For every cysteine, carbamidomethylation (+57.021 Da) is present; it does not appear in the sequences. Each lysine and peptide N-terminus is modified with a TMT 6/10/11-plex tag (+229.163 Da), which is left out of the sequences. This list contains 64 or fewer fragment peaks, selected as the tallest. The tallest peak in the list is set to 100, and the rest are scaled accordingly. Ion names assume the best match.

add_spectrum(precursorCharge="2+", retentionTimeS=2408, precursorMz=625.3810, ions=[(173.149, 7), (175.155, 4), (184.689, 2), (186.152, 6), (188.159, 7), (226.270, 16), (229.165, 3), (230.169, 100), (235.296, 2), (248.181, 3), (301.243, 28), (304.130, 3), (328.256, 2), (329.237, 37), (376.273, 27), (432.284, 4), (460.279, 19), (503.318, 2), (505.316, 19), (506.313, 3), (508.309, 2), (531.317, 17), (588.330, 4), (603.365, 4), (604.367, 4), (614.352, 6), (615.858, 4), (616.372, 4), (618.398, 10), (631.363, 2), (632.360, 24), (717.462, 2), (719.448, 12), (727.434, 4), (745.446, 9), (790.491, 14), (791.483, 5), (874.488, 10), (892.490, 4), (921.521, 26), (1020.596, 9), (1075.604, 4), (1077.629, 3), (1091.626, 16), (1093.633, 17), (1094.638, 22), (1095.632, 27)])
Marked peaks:
  376.273 y1 +K
  505.316 y2 +E
  618.398 y3 +I
  719.448 y4 +T
  790.491 y5 +A
  921.521 y6 +M
  329.237 b1 +V
  460.279 b2 +M
  531.317 b3 +A
  632.360 b4 +T
  745.446 b5 +I
  874.488 b6 +E
  614.352 b4-H2O
  727.434 b5-H2O
  301.243 a1
  432.284 a2
  503.318 a3
  604.367 a4
  616.372 precursor-H2O++
  304.130 int. MAT
  230.169 whole tag
Best hit: VMATIEK (99%)
Modifications: only the fixed ones; Elemental formula: C50[13C]8H102N10[15N]2O15S; Calculated mass: 1248.7517 Da; Intensity explained: 68%; Backbone bonds with an ion: 6 of 6; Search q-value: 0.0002; Protein match: B-cell CLL/lymphoma 7 protein family member C (BCL7C, Q8WUZ0); Protein positions: 21-27; Precursor neutral mass: 1248.747 Da

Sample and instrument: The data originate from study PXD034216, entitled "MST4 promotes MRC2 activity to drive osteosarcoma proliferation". Biological source: Homo sapiens. Protein digestion was performed with trypsin. Note that the data were acquired on Orbitrap Fusion with HCD fragmentation.